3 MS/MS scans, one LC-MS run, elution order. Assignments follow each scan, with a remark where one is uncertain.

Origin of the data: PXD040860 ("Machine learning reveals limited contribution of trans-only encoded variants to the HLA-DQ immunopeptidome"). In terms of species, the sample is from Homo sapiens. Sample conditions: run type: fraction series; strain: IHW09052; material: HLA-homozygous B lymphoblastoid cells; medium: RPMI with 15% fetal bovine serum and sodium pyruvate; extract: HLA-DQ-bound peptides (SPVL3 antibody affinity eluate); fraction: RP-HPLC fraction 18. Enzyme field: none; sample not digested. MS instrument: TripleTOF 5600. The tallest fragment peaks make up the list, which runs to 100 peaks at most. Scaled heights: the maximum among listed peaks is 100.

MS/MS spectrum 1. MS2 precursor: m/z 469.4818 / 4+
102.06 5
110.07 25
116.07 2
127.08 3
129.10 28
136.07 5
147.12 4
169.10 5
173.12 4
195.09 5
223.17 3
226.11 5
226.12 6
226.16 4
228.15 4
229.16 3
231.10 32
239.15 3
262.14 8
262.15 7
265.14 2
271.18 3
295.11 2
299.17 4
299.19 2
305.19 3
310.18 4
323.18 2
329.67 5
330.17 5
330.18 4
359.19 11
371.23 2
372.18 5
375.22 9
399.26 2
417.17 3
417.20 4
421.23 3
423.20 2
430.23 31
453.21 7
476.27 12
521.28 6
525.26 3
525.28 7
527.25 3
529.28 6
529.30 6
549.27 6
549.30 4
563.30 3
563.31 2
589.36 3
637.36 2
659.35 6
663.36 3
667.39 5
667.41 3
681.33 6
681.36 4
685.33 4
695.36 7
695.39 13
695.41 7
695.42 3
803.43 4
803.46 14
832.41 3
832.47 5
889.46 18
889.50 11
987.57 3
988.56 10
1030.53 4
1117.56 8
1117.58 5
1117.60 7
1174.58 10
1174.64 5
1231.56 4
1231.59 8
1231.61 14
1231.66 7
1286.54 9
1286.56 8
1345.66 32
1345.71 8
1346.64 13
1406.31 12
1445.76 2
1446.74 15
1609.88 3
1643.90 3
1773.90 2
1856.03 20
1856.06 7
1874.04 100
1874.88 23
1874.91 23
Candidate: TPGTTATTSGAGAAAATAAAASP
Certainty: toss-up
Interpreted peaks: 659.35 y8 | 1773.90 y22 | 116.07 y1

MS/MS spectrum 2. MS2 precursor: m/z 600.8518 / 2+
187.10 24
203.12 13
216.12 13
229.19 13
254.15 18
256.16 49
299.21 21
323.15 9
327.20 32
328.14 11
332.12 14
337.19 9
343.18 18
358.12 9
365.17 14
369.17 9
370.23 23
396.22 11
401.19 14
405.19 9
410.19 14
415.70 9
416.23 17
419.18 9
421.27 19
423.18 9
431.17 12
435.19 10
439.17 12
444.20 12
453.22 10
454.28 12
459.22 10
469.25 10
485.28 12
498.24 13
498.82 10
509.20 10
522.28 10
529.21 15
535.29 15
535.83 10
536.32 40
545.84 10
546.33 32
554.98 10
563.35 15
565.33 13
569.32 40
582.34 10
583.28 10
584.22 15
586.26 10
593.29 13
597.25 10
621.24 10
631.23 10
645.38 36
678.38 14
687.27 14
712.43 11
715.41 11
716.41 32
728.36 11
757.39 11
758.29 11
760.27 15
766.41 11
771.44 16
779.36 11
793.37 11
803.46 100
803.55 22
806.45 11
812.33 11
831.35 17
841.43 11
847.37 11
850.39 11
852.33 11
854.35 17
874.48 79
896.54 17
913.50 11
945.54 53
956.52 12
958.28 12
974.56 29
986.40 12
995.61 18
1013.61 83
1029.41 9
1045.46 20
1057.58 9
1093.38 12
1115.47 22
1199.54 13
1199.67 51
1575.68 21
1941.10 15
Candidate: AALAASAVTQVAK
Certainty: near certain
Interpreted peaks: 803.46 y8 | 874.48 y9 | 945.54 y10 | 256.16 b3 | 645.38 y6 | 716.41 y7 | 327.20 b4 | 546.33 y5 | 299.21 y3-H2O | 565.33 y12²⁺ | 485.28 b6

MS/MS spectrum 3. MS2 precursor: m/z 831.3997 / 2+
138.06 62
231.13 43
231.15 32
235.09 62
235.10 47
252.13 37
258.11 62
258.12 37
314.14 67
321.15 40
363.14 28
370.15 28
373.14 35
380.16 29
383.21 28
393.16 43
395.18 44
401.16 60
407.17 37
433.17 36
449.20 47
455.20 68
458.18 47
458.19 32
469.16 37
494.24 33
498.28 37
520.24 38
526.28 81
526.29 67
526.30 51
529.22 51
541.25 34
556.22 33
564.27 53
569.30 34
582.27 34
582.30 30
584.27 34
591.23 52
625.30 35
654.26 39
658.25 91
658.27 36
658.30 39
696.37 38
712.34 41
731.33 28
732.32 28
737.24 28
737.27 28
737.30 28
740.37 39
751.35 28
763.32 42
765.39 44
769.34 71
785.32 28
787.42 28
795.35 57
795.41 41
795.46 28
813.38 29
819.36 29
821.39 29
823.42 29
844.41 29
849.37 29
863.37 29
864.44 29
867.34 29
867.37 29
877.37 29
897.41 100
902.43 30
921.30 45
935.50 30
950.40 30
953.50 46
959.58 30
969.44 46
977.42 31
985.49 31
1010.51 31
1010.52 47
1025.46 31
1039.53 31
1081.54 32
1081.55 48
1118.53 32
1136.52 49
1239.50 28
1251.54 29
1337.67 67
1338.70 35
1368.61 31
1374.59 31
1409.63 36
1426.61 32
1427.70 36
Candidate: VPDTLPTASAGASTSASE
Certainty: very likely
Interpreted peaks: 526.29 b5 | 235.09 y2 | 1136.52 y13 | 1081.55 b12 | 1010.52 b11 | 953.50 b10 | 393.16 y4 | 795.41 b8 | 1427.70 b16 | 1118.53 y13-H2O | 935.50 b10-H2O | 867.37 y10 | 864.44 b9-H2O | 849.37 y10-H2O